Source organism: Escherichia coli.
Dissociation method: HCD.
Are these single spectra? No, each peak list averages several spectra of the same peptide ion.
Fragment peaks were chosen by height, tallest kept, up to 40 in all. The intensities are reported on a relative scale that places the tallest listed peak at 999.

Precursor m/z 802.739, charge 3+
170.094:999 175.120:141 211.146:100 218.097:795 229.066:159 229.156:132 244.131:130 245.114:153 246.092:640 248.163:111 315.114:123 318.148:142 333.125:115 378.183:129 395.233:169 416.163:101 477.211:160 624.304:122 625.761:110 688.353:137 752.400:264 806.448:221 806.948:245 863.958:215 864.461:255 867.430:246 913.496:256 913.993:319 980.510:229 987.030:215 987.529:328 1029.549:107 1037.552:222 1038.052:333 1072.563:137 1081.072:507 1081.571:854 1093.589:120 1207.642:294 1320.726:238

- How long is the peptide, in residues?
  20 residues.

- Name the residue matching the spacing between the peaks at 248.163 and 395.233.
  Observed 147.070, residue mass 147.068, matched to phenylalanine (F).

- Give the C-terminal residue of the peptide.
  K = lysine.

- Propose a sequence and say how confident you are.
  NMSTFVDYKINLLDKNDFTK - high

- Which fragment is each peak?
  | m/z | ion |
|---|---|
| 248.163 | y2 |
| 395.233 | y3 |
| 624.304 | y5 |
| 752.400 | y6 |
| 867.430 | y7 |
| 980.510 | y8 |
| 1093.589 | y9 |
| 1207.642 | y10 |
| 1320.726 | y11 |
| 806.448 | y13^2+ |
| 863.958 | y14^2+ |
| 913.496 | y15^2+ |
| 987.030 | y16^2+ |
| 1037.552 | y17^2+ |
| 1081.072 | y18^2+ |
| 246.092 | b2 |
| 333.125 | b3 |
| 1072.563 | y18-17^2+ |
| 229.066 | b2-17 |
| 315.114 | b3-18 |
| 416.163 | b4-18 |
| 218.097 | a2 |
| 244.131 | internal DK |
| 806.948 | y13^2+ iso1 |
| 864.461 | y14^2+ iso1 |
| 913.993 | y15^2+ iso1 |
| 987.529 | y16^2+ iso1 |
| 1038.052 | y17^2+ iso1 |
| 1081.571 | y18^2+ iso1 |

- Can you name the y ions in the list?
  y2, y3, y5, y6, y7, y8, y9, y10, y11, y13, y14, y15, y16, y17 and y18.

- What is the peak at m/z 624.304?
  Identity of m/z 624.304: y5 - the last 5 residues (NDFTK), charge 1+.

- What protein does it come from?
  Putative outer membrane porin protein NmpC (nmpC, P21420), residues 328 to 347.

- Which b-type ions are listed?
  b2 and b3.